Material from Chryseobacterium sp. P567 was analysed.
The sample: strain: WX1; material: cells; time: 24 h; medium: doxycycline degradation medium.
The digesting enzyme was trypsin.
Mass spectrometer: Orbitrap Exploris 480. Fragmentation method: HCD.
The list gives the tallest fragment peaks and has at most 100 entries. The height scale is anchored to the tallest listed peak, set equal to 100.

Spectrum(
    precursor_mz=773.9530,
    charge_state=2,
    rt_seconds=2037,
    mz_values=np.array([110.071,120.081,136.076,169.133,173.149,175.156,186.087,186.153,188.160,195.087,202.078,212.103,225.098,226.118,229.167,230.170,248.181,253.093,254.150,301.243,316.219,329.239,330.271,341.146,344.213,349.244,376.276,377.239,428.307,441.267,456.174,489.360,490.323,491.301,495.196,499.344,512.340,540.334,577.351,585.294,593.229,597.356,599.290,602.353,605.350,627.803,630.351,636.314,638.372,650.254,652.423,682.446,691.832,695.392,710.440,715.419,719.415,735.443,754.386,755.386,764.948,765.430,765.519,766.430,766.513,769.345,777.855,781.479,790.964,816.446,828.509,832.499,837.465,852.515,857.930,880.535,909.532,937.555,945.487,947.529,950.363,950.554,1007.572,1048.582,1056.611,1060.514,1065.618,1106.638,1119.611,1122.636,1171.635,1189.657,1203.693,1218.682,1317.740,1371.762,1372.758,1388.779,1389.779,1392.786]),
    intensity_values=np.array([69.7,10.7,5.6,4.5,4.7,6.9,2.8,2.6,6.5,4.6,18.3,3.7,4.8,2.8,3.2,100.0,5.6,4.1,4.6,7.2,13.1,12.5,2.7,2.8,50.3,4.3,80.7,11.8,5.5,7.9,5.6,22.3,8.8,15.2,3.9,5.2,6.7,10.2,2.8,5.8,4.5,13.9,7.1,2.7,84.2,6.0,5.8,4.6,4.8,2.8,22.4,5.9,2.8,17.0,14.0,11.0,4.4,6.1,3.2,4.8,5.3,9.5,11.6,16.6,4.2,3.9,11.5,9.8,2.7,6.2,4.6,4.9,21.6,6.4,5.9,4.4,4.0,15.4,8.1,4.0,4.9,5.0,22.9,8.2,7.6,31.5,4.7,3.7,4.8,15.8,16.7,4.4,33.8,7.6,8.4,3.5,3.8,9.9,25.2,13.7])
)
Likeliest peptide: [+229.1629]-NPVGLAAGFDK[+229.1629] [firm, 99%]
Modified residues: a TMT 6/10/11-plex tag on the N-terminus and a TMT 6/10/11-plex tag on K11 | Share of listed intensity explained: 43% | Bond coverage: 10 of 10 | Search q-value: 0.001 | Precursor neutral mass: 1545.891 Da
Ion assignments: 120.08 F immonium, 230.17 tag ion, 254.15 PVG internal, 316.22 a1+, 344.21 b1+, 376.28 y1+, 441.27 b2+, 491.30 y2+, 512.34 a3+, 540.33 b3+, 597.36 b4+, 602.35 y10++, 638.37 y3+, 682.45 a5+, 695.39 y4+, 710.44 b5+, 764.95 precursor-H2O++, 766.43 y5+, 781.48 b6+, 837.47 y6+, 852.52 b7+, 909.53 b8+, 950.55 y7+, 1007.57 y8+, 1056.61 b9+, 1106.64 y9+, 1171.64 b10+, 1203.69 y10+